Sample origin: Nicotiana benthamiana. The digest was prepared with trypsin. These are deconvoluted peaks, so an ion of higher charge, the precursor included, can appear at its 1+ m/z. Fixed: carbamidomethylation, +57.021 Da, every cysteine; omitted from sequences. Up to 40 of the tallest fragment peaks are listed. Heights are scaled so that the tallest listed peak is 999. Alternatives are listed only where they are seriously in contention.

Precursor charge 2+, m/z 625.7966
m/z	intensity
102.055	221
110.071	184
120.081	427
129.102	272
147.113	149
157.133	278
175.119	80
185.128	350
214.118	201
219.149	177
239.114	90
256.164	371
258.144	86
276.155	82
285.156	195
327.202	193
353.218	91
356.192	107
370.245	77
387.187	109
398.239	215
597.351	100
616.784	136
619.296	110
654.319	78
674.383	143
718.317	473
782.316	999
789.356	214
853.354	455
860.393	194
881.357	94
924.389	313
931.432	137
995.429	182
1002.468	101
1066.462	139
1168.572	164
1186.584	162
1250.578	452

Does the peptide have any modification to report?
The answer is yes: oxidation on M8 and oxidation on M11.

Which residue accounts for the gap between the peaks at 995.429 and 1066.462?
Subtraction gives 71.033, which matches the residue mass of alanine (A) (71.037).

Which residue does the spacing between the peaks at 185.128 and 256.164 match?
The residue matching the gap of 71.036 is alanine (A), residue mass 71.037.

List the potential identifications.
1) ALAAAAPM(+15.99)ESM(+15.99)R 0.99

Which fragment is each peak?
782.32,y6
718.32,y6-64
853.35,y7
1250.58,parent
256.16,b3
185.13,b2
924.39,y8
157.13,a2
102.06,imm. E
398.24,b5
789.36,y7-64
214.12,internal AAA
285.16,internal AAAA
860.39,y8-64
327.20,b4
995.43,y9
1066.46,y10
931.43,y9-64
1002.47,y10-64
175.12,y1
370.25,a5

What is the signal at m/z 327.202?
The peak at m/z 327.202 is assigned to b4, which represents the first 4 residues (ALAA), charge 1+.

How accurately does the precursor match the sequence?
The calculated m/z is 625.7970, so the error is -0.7 ppm.

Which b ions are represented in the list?
b2, b3, b4 and b5.